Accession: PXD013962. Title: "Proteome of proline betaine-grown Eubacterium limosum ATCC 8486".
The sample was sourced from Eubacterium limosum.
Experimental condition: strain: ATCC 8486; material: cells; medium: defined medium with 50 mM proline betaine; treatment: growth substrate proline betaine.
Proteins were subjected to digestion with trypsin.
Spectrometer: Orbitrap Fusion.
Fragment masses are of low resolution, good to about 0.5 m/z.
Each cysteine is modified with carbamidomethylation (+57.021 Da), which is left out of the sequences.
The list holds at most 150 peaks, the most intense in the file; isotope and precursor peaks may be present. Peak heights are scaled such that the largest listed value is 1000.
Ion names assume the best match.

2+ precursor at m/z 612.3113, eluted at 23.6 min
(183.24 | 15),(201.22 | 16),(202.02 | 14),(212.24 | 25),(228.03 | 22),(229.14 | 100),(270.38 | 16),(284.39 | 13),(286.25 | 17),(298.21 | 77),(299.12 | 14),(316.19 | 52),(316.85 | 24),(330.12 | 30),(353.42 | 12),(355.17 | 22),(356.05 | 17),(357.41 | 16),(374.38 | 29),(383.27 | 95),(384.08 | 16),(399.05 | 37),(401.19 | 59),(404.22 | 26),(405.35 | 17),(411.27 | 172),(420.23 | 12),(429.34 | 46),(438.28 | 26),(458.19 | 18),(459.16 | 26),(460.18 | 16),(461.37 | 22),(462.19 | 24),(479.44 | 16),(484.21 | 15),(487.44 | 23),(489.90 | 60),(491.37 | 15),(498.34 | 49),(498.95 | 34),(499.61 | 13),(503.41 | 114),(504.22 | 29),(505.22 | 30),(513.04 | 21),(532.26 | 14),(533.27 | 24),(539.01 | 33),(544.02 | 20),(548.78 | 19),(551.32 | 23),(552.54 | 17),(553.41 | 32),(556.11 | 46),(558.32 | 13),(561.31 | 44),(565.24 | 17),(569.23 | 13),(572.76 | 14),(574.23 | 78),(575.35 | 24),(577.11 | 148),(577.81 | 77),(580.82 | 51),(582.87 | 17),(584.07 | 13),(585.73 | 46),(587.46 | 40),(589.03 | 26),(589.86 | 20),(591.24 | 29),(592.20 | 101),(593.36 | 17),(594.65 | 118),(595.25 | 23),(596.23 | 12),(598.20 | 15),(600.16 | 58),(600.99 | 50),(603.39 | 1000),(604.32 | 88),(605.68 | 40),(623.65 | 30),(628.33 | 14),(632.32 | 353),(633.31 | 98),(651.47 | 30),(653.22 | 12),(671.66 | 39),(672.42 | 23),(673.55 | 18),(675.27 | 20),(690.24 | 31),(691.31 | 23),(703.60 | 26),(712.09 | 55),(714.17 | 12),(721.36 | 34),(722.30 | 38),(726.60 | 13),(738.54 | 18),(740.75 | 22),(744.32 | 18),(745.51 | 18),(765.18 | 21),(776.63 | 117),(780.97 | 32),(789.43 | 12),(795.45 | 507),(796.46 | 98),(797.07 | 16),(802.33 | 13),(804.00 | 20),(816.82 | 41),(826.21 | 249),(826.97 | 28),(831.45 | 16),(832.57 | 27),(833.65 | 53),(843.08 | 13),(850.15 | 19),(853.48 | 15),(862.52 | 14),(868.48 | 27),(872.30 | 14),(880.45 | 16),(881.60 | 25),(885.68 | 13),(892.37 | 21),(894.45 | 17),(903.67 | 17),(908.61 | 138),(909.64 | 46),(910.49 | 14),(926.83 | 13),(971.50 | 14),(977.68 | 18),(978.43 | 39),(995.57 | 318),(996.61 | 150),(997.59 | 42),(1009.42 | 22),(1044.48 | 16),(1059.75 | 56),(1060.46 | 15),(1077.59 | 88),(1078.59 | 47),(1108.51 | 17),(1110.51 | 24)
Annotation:
ion	m/z
y3	374.38
y4	503.41
y5	632.32
y6	795.45
y7	908.61
y8	995.57
y9	1110.51
b2	229.14
b3	316.19
b4	429.34
b5	592.20
b6	721.36
b9	1077.59
b3-H2O	298.21
b4-H2O	411.27
p-H2O++	603.39
y4 iso1	504.22
b5 iso1	593.36
y5 iso1	633.31
y6 iso1	796.46
y7 iso1	909.64
y8 iso1	996.61
b9 iso1	1078.59
ID: LDSLYEEQVK
Conf.: 99%
PTMs: none | Precursor mass error: -0.1 ppm | Matched intensity: 49% | Cleavages seen: 8 of 9 | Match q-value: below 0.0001 | From protein: Ribonuclease Y (rny, A0ABT5UV70) | Protein positions: 127-136 | Organism: Eubacterium limosum | Neutral mass: 1222.608 Da | Residues the ladder does not order: Q8-V9